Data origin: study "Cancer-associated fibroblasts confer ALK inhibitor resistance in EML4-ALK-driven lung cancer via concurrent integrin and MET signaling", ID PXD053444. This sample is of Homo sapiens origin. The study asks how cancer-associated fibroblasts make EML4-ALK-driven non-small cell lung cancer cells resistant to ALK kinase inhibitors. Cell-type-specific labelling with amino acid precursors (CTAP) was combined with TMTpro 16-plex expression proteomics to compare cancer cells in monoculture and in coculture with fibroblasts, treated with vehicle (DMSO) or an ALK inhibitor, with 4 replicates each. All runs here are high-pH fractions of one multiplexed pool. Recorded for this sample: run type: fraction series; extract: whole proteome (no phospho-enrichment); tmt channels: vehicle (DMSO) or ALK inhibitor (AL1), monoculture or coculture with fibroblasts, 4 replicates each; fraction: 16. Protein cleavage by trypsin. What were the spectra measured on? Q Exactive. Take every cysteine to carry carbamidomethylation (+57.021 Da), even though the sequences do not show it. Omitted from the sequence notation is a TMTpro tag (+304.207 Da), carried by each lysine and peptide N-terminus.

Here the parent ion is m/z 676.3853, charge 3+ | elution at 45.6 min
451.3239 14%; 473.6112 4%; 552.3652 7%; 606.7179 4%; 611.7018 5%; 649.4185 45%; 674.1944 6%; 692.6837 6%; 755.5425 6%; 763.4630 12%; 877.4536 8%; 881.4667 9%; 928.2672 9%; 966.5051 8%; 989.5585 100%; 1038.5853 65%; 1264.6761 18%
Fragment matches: 451.3239 -> y1, 552.3652 -> y2, 649.4185 -> y3, 763.4630 -> y4, 989.5585 -> y6, 1038.5853 -> b6, 1264.6761 -> b8
Leading candidate: VRYSLDPENPTK
Confidence: 90%
Other candidates: none
Chemical formula: C78[13C]14H149N19[15N]4O27; Monoisotopic mass: 2026.1344 Da; Error: -0.2 ppm; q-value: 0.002; From protein: Large ribosomal subunit protein uL22 (RPL17, P18621); Protein positions: 2-13; Organism: Homo sapiens; Residues whose order the peaks leave open: V1-D6, P7-E8